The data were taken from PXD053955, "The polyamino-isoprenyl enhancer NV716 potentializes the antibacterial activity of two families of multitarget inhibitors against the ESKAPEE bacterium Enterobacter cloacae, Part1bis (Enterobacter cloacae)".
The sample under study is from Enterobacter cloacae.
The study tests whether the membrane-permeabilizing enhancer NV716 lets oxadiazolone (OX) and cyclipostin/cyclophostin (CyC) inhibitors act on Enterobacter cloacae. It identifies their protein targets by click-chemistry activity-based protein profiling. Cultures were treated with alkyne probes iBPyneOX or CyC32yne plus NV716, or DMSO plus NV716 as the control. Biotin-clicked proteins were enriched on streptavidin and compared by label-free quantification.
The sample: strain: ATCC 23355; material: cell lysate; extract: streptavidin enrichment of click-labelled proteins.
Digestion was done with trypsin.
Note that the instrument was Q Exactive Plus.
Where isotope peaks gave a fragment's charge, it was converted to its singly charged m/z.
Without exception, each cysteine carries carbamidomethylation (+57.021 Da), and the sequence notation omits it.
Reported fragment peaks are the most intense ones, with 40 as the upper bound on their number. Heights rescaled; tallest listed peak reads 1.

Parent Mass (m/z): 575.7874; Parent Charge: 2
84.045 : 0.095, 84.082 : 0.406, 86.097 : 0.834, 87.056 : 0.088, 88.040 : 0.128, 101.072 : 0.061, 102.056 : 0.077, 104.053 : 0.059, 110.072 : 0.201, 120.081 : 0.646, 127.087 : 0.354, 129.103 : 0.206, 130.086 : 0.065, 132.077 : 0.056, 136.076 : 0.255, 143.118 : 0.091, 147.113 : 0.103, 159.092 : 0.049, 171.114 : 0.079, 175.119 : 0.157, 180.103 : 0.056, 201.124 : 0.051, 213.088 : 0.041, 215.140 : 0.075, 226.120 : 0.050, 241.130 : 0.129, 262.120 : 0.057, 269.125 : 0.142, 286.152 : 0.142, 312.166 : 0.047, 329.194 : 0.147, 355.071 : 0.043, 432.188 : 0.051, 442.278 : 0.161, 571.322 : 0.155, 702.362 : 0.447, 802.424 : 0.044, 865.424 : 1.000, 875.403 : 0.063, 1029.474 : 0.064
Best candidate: NK(+43.01)YMELGPR (confidence 0.85); alternatively (+43.01)-NKYMELGPR (confidence 0.05)
Mods: carbamylation on K2
Elemental formula: C49H79N15O15S
Theoretical neutral mass: 1149.5601 Da
Bond coverage: 6 of 8
Precursor neutral mass: 1149.560 Da
Stretches of unproven order: N1-K2, G7-P8
Annotated peaks, assuming the first: imm(E-H2O) 84.05; imm(L/I) 86.10; a1 87.06; imm(E) 102.06; imm(M) 104.05; imm(Y) 136.08; int. LG-CO 143.12; int. LG 171.11; y1 175.12; b2-NH3 269.13; b2 286.15; y3-NH3 312.17; y3 329.19; b3-NH3 432.19; y4 442.28; y5 571.32; y6 702.36; y7 865.42